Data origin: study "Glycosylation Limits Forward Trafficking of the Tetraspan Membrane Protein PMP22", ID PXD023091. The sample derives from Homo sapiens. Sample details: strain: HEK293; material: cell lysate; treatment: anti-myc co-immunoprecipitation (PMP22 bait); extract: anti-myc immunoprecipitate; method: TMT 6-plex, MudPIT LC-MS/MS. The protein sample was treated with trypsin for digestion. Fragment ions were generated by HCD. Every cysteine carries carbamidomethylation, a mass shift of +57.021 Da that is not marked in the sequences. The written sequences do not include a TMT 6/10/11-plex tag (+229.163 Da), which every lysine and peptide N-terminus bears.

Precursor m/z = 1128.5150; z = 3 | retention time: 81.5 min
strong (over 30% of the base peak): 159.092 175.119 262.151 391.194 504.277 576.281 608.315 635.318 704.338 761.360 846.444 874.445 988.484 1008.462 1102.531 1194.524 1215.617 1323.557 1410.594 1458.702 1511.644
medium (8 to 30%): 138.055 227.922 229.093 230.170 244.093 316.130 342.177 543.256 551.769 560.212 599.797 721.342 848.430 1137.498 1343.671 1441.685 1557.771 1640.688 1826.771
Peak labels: 175.12 y1 +R, 262.15 y2 +S, 391.19 y3 +E, 504.28 y4 +L, 635.32 y5 +M, 848.43 y7 +NV, 1008.46 y8 +C, 1137.50 y9 +E, 1194.52 y10 +G, 1323.56 y11 +E, 1410.59 y12 +S, 1511.64 y13 +T, 1640.69 y14 +E, 1826.77 y15 +W, 576.28 b2 +WC, 704.34 b3 +Q, 761.36 b4 +G, 874.45 b5 +I, 988.48 b6 +N, 1102.53 b7 +N, 1215.62 b8 +L, 1343.67 b9 +Q, 1458.70 b10 +D, 1557.77 b11 +V, 1441.69 b10-NH3, 846.44 a5, 229.09 internal NN, 244.09 internal QD, 316.13 internal WE, 342.18 internal INN, 159.09 W immonium, 230.17 cleaved tag
Ranked matches:
#1 WCQGINNLQDVWETSEGECNVMLESR [almost certain]
Theoretical neutral mass: 3382.5220 Da | Share of listed intensity explained: 89% | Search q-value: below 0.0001 | Protein: Pre-mRNA-processing-splicing factor 8 (PRPF8, Q6P2Q9) | Location: 955-980 | Taxon: Homo sapiens | Measured neutral mass: 3382.523 Da